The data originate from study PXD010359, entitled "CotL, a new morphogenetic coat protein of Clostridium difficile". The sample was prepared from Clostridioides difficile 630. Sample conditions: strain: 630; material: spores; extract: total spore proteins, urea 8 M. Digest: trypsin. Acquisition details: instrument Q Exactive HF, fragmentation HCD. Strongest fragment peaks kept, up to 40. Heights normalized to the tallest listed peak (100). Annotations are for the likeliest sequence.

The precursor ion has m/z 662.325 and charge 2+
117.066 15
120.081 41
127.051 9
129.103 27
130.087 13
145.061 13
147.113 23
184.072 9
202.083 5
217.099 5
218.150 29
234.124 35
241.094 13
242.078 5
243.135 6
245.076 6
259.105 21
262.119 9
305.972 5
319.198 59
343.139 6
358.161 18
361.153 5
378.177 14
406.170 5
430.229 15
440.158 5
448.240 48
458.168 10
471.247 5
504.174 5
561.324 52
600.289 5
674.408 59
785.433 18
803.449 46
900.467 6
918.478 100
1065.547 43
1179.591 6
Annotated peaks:
147.113 → y1+ +K
218.150 → y2+ +A
319.198 → y3+ +T
448.240 → y4+ +E
561.324 → y5+ +L
674.408 → y6+ +L
803.449 → y7+ +E
918.478 → y8+ +D
1065.547 → y9+ +F
1179.591 → y10+ +N
145.061 → b2+ +GS
259.105 → b3+ +N
406.170 → b4+ +F
129.103 → y1-H2O+
130.087 → y1-NH3+
430.229 → y4-H2O+
900.467 → y8-H2O+
127.051 → b2-H2O+
241.094 → b3-H2O+
242.078 → b3-NH3+
504.174 → b5-NH3+
117.066 → a2+
378.177 → a4+
184.072 → internal SN-H2O
202.083 → internal SN
234.124 → internal NF-CO
243.135 → internal EL
245.076 → internal DE
262.119 → internal NF
358.161 → internal DEL
471.247 → internal DELL
120.081 → imm F
Likeliest peptide: GSNFDELLETAK
Posterior probability: 0.99
PTMs: none
Theoretical neutral mass: 1322.6354 Da
Intensity explained: 93%
Cleavages seen: 10 of 11
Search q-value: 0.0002
Protein's organism: Clostridioides difficile